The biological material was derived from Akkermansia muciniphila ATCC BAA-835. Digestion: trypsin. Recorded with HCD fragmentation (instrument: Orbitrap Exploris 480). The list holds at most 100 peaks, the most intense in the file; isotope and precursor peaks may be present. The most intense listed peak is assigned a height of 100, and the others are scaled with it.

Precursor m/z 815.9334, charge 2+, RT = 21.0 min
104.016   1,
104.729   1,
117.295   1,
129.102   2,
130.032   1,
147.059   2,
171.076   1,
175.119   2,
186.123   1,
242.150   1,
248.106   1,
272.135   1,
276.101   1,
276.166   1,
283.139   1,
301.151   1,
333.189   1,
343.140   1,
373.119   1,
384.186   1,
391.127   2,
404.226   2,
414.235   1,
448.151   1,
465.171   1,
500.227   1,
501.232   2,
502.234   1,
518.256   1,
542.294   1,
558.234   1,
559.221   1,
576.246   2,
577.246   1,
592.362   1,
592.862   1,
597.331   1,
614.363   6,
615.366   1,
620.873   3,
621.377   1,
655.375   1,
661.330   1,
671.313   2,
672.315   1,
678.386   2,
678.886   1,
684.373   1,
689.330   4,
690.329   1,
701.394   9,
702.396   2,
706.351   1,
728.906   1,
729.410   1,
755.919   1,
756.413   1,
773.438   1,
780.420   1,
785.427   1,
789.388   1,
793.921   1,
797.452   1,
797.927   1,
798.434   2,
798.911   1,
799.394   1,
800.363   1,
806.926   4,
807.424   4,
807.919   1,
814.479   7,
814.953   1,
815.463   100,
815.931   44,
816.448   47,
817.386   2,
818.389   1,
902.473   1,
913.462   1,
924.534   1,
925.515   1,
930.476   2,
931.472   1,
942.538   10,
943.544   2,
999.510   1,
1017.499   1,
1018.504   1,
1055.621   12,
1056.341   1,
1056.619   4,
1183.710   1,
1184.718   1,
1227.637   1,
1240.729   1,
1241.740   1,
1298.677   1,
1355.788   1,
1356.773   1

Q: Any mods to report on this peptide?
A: Yes, report propionamide on C1.

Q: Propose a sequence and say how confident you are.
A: {"C(pam)TDGKLQLSPIAGTR": 0.90}

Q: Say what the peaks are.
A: 147.059 a(1)+ | 175.119 y(1)+ | 186.123 int. GK | 242.150 int. LQ | 248.106 a(2)+ | 276.101 b(2)+ | 276.166 y(2)+ | 301.151 int. DGK | 333.189 y(3)+ | 373.119 b(3)-H2O+ | 391.127 b(3)+ | 404.226 y(4)+ | 414.235 int. DGKL | 448.151 b(4)+ | 558.234 b(5)-H2O+ | 559.221 b(5)-NH3+ | 576.246 b(5)+ | 577.246 b(5)+ iso1 | 592.362 y(11)++ | 592.862 y(11)++ iso1 | 597.331 y(6)-NH3+ | 614.363 y(6)+ | 615.366 y(6)+ iso1 | 620.873 y(12)++ | 621.377 y(12)++ iso1 | 661.330 a(6)+ | 671.313 b(6)-H2O+ | 672.315 b(6)-H2O+ iso1 | 678.386 y(13)++ | 678.886 y(13)++ iso1 | 684.373 y(7)-NH3+ | 689.330 b(6)+ | 690.329 b(6)+ iso1 | 701.394 y(7)+ | 702.396 y(7)+ iso1 | 728.906 y(14)++ | 729.410 y(14)++ iso1 | 797.452 y(8)-NH3+ | 800.363 b(7)-NH3+ | 806.926 precursor-H2O++ | 807.424 precursor-H2O++ iso1 | 807.919 precursor-H2O++ iso2 | 815.931 precursor++ | 902.473 a(8)+ | 924.534 y(9)-H2O+ | 925.515 y(9)-NH3+ | 930.476 b(8)+ | 931.472 b(8)+ iso1 | 942.538 y(9)+ | 943.544 y(9)+ iso1 | 1017.499 b(9)+ | 1018.504 b(9)+ iso1 | 1055.621 y(10)+ | 1056.619 y(10)+ iso1 | 1183.710 y(11)+ | 1184.718 y(11)+ iso1 | 1227.637 b(11)+ | 1240.729 y(12)+ | 1241.740 y(12)+ iso1 | 1298.677 b(12)+

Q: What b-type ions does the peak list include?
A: b2, b3, b4, b5, b6, b8, b9, b11 and b12.

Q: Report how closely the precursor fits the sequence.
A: Error +0.9 ppm vs. calculated m/z 815.9327.

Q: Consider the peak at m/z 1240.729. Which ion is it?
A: m/z 1240.729, ion y(12)+, the last 12 residues (GKLQLSPIAGTR), charge 1+.

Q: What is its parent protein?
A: Anthranilate synthase (Amuc_1531, B2ULG5), residues 263 to 277.